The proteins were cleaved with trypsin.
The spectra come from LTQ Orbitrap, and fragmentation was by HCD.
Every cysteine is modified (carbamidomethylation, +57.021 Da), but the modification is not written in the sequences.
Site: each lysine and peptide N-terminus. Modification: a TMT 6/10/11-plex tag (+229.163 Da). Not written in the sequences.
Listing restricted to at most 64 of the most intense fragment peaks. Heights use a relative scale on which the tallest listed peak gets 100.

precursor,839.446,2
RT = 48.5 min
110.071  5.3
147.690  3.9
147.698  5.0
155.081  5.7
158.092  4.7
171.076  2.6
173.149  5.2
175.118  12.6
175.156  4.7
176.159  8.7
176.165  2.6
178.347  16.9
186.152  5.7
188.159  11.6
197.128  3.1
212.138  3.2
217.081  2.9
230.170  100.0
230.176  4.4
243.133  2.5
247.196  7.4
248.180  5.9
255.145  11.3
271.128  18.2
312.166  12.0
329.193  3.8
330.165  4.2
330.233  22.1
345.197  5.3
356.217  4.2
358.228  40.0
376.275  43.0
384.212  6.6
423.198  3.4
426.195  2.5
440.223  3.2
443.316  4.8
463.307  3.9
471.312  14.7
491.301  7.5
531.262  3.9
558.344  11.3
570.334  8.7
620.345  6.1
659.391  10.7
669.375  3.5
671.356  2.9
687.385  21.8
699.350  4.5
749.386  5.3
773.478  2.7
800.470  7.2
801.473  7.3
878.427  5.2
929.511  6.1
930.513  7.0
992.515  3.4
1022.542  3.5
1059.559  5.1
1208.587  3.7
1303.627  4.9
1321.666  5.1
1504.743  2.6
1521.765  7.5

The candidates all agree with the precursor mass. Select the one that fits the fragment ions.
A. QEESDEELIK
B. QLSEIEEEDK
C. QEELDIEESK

B fits best.

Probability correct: 0.99
What each peak is:
y1: 376.275
y2: 491.301
y3: 620.345
y4: 749.386
y5: 878.427
b1: 358.228
b2: 471.312
b3: 558.344
b4: 687.385
b5: 800.470
b6: 929.511
b4-H2O: 669.375
a1: 330.233
a2: 443.316
a4: 659.391
LSE internal: 330.165
intact tag: 230.170
b5 isotope: 801.473
b6 isotope: 930.513